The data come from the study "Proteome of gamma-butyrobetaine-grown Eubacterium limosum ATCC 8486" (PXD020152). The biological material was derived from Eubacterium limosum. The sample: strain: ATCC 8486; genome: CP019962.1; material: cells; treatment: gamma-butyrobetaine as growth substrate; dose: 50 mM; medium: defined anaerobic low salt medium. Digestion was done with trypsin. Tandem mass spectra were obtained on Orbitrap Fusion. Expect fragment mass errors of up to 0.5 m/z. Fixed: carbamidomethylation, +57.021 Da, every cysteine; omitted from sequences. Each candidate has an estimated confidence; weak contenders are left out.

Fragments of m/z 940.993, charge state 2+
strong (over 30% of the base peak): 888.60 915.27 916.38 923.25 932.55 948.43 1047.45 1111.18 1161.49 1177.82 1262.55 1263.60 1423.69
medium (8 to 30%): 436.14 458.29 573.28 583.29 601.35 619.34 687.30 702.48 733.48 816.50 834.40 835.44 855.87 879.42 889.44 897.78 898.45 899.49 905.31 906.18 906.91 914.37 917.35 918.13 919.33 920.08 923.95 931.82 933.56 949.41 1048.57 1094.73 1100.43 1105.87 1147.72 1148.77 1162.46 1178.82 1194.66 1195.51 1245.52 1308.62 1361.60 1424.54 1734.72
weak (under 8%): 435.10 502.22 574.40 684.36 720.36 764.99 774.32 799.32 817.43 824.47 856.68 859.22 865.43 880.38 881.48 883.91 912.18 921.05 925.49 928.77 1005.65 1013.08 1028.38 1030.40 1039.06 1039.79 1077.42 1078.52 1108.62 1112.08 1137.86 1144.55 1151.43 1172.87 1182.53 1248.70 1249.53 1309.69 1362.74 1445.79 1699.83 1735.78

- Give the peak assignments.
  458.29 y4 | 502.22 b5-H2O | 573.28 y5 | 574.40 y5 M+1 | 601.35 b6-H2O | 619.34 b6 | 687.30 y6 | 720.36 b7 | 834.40 y7 or b8 | 855.87 y15++ | 931.82 prec-H2O++ | 948.43 y8 | 949.41 y8 M+1 | 1047.45 y9 | 1048.57 y9 M+1 | 1144.55 y10-NH3 | 1161.49 y10 | 1162.46 y10 M+1 | 1194.66 b11 | 1195.51 b11 M+1 | 1245.52 y11-NH3 | 1262.55 y11 | 1263.60 y11 M+1 | 1308.62 b12 | 1309.69 b12 M+1 | 1361.60 y12 | 1362.74 y12 M+1 | 1423.69 b13 | 1424.54 b13 M+1 | 1734.72 b16 | 1735.78 b16 M+1

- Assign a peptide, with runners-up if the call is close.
  * GLFTTVTNVNFNDPTIK [very strong]

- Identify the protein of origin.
  Hydroxylamine reductase (hcp, A0A6N3GR39), residues 65 to 81.

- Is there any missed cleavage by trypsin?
  Missed sites: 0.